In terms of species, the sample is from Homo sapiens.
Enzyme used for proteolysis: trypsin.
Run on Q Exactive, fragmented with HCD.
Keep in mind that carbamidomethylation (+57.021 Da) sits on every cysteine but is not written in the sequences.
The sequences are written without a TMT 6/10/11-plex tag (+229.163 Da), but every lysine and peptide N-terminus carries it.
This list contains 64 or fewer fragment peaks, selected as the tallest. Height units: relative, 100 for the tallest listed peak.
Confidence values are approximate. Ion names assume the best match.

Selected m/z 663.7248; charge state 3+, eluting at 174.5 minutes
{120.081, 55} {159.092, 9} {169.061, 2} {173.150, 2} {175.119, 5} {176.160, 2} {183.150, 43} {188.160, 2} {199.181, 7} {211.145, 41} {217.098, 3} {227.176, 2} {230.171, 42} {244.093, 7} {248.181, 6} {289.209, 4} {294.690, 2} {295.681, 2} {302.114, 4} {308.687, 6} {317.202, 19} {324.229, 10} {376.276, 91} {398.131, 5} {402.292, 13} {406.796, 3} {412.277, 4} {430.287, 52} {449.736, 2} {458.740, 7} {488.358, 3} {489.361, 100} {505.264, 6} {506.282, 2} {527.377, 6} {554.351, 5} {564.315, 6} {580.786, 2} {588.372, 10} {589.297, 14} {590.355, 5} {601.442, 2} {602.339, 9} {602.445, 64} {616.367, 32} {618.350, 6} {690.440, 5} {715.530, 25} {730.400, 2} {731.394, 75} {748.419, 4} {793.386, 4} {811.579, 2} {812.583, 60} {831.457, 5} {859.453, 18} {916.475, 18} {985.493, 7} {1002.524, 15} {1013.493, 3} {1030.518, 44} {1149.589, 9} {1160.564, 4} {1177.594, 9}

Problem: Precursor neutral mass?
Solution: By the relation M = (m/z − 1.00728) × 3, M is 1988.153 Da.

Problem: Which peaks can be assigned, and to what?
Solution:
y2	489.361
y1	376.276
b4	731.394
y3	602.445
y5	812.583
imm(F)	120.081
b2	430.287
b7	1030.518
int. PL-CO	183.150
whole tag	230.171
int. PL	211.145
b3	616.367
y4	715.530
b1	317.202
b6	916.475
b5	859.453
a7	1002.524
a2	402.292
a3	588.372
int. PLI	324.229
b8	1177.594
imm(W)	159.092
a8	1149.589
int. LI-CO	199.181
int. DQ	244.093
a5	831.457
b2-H2O	412.277
b8-NH3	1160.564
int. WD	302.114
a1	289.209
b7-NH3	1013.493
y5(2+)	406.796
int. LI	227.176

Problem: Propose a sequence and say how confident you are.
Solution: SLWDQGNFPLIIK
How sure: 99%

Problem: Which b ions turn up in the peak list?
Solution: b1, b2, b3, b4, b5, b6, b7 and b8.

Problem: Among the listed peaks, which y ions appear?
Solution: y1, y2, y3, y4 and y5.

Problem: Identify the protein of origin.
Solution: T-cell surface glycoprotein CD4 (CD4, P01730), residues 85 to 97.